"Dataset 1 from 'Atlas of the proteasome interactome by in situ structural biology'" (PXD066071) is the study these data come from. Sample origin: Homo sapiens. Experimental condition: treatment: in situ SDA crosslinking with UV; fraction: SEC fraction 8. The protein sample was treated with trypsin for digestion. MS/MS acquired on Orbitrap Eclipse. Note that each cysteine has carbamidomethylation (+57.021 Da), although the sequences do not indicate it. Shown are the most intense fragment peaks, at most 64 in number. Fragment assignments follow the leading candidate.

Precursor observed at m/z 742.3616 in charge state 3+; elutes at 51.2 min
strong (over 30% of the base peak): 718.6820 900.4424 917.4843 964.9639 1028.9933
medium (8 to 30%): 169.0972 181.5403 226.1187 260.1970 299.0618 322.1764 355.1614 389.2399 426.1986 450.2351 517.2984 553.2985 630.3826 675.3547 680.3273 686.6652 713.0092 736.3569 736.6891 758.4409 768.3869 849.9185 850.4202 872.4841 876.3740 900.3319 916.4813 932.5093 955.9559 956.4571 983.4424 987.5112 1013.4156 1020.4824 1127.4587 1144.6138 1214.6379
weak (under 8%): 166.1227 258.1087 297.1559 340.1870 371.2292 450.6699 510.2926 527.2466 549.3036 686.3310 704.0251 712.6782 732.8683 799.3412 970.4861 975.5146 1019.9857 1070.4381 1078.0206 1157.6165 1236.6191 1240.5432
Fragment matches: no assignments
Interpretation: no confident match
Measured neutral mass: 2224.063 Da